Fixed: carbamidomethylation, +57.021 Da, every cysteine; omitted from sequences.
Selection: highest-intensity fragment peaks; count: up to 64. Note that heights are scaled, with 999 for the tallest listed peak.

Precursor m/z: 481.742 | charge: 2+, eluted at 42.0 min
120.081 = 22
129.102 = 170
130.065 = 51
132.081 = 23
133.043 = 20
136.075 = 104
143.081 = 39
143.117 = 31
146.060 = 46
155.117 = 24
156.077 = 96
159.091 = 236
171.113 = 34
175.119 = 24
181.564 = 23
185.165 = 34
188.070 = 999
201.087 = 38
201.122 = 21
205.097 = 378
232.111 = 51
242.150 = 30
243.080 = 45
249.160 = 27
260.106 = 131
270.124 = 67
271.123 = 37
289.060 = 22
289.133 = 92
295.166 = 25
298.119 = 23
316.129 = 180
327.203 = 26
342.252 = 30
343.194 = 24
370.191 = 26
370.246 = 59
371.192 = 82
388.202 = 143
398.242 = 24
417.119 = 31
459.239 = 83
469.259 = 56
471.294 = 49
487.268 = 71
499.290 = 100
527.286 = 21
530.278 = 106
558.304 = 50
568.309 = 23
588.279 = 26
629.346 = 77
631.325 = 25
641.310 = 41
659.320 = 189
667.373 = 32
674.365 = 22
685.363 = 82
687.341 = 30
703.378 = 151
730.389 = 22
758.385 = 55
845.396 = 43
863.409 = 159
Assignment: VCKVAAEW
ID confidence: 99%
Lower-ranked matches: none
Modifications: only the fixed ones | Theoretical neutral mass: 961.4691 Da | Intensity explained: 43% | Bond coverage: 7 of 7 | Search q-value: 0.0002 | Order not fixed by the main ion series: none
Peak labels:
| m/z | ion |
|---|---|
| 205.10 | y1 |
| 159.09 | imm W |
| 316.13 | y2-H2O |
| 863.41 | y7 |
| 703.38 | y6 |
| 388.20 | b3 |
| 260.11 | b2 |
| 459.24 | int(CKVA) |
| 685.36 | y6-H2O |
| 371.19 | int(VAAE) |
| 629.35 | b6 |
| 487.27 | b4 |
| 370.25 | int(KVAA) |
| 469.26 | b4-H2O |
| 758.39 | b7 |
| 232.11 | a2 |
| 558.30 | b5 |
| 845.40 | y7-H2O |
| 242.15 | int(VAA) |
| 370.19 | b3-H2O |
| 730.39 | a7 |
| 133.04 | imm C(cam) |

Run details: Sample species: Homo sapiens. The study determines cryo-EM structures of assembled TDP-43 filaments from prefrontal cortex of individuals with type A FTLD-TDP. Mass spectrometry of the sarkosyl-insoluble, pronase-treated filament fraction was used to identify post-translational modifications of assembled TDP-43. The two runs are STAGE-tip fractions of chymotryptic digests; there is no control group. Proteins were digested with chymotrypsin. Fragmentation by HCD; spectra measured on Orbitrap Eclipse.